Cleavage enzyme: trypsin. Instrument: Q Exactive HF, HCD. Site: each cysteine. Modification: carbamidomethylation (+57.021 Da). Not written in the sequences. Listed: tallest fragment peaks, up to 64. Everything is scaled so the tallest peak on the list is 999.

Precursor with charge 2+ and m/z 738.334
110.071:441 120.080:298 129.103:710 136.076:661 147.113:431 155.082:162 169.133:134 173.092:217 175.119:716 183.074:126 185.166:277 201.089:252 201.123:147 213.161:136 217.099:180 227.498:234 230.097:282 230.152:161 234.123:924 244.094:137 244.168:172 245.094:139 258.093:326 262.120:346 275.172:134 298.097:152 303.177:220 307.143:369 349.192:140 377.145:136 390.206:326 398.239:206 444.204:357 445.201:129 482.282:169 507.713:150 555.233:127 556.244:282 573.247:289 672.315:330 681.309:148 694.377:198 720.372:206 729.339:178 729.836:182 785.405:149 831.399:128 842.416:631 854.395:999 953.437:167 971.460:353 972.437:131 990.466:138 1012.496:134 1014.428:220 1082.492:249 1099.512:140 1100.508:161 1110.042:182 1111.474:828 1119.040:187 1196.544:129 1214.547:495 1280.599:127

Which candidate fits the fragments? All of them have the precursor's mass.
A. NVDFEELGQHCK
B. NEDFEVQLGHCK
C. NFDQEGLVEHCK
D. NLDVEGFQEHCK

C; NFDQEGLVEHCK.

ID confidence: 0.99
Ion assignments:
147.113: y1
307.143: y2
444.204: y3
573.247: y4
672.315: y5
785.405: y6
842.416: y7
971.460: y8
1099.512: y9
1214.547: y10
681.309: y11²⁺
262.120: b2
377.145: b3
129.103: y1-H2O
555.233: y4-H2O
953.437: y8-H2O
1082.492: y9-NH3
1196.544: y10-H2O
245.094: b2-NH3
234.123: a2
729.339: precursor-H2O²⁺
110.071: imm(H)
120.080: imm(F)
729.836: precursor-H2O²⁺ M+1
1100.508: y9 M+1